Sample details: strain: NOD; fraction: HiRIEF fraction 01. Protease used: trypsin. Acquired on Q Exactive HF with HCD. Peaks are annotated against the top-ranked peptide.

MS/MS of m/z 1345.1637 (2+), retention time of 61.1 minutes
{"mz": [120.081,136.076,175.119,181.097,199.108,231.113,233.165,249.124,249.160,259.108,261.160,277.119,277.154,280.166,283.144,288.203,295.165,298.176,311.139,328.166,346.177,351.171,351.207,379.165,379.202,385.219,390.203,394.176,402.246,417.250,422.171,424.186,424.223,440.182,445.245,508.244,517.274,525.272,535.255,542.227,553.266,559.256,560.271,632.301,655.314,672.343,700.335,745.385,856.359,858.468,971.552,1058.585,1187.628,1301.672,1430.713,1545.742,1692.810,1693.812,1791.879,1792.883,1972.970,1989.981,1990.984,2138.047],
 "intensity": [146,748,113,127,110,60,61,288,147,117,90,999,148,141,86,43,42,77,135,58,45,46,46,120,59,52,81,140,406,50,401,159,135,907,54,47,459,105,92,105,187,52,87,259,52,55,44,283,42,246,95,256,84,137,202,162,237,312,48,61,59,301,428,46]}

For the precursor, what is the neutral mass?
(m/z − 1.00728) × 2 = 2688.313 Da.

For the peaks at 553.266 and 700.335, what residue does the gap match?
Gap: 147.069 | Match: phenylalanine (F) | Residue mass: 147.068

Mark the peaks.
277.119 b_2
440.182 b_3
136.076 Y immonium
517.274 y_4
1990.984 y_17 13C
402.246 y_3
422.171 b_3-H2O
1693.812 y_14 13C
1989.981 y_17
249.124 a_2
745.385 y_6
632.301 y_5
1058.585 y_9
858.468 y_7
1692.810 y_14
1430.713 y_12
553.266 b_4
1545.742 y_13
277.154 int YL
249.160 int YL-CO
120.081 F immonium
280.166 int PTV-H2O
1301.672 y_11
311.139 int FY
424.223 int FYL
181.097 int PT-H2O
259.108 b_2-H2O
175.119 y_1
199.108 int PT
525.272 a_4
971.552 y_8
535.255 b_4-H2O
261.160 int LF
560.271 int PTVFD
283.144 int FY-CO
1187.628 y_10
298.176 int PTV
1792.883 y_15 13C
233.165 int LF-CO
328.166 int FPT-H2O
672.343 a_5
445.245 int FPTV
385.219 y_3-NH3
1791.879 y_15
346.177 int FPT
700.335 b_5
288.203 y_2

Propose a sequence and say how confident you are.
EFYLFPTVFDENESLLLDDNIR - near certain

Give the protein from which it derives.
Ceruloplasmin (Cp, Q61147), residues 572 to 593.

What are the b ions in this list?
b2, b3, b4 and b5.

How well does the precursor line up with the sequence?
m/z calculated: 1345.1552. Resulting error: +6.3 ppm.